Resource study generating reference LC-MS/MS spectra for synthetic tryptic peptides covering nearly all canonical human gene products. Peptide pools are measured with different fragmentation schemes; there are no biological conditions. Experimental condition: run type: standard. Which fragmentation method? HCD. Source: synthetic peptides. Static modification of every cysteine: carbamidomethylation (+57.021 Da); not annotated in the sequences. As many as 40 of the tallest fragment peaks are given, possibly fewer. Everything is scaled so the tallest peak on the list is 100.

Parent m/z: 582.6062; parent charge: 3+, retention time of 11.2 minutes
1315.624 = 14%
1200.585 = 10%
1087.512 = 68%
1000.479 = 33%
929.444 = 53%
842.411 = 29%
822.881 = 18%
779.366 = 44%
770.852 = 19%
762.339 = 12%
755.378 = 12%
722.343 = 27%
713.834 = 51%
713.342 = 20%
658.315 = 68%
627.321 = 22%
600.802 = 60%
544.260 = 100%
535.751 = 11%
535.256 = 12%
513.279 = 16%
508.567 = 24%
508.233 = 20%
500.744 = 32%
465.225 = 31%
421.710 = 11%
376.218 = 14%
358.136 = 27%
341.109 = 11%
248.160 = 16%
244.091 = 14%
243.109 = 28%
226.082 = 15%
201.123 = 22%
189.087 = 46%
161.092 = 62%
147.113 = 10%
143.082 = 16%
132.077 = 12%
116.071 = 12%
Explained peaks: 116.071 [y2-NH3(2+)], 147.113 [y1], 161.092 [a2], 189.087 [b2], 201.123 [internal-IS], 243.109 [internal-NQ], 244.091 [internal-QD], 248.160 [y2], 358.136 [internal-NQD], 376.218 [y3], 421.710 [y7(2+)], 465.225 [y8(2+)], 500.744 [y9(2+)], 513.279 [y4], 535.256 [y10-H2O(2+)], 535.751 [y10-NH3(2+)], 544.260 [y10(2+)], 600.802 [y11(2+)], 627.321 [y5], 658.315 [y12(2+)], 713.342 [y13-H2O(2+)], 713.834 [y13-NH3(2+)], 722.343 [y13(2+)], 755.378 [y6], 770.852 [y14-NH3(2+)], 779.366 [y14(2+)], 822.881 [y15(2+)], 842.411 [y7], 929.444 [y8], 1000.479 [y9], 1087.512 [y10], 1200.585 [y11], 1315.624 [y12]
Candidate: TSNQDISASSQNHQTK (99%)
Chemical formula: C68H112N24O30
Intensity explained: 90%
Observed mass: 1744.797 Da
Order taken from the database: none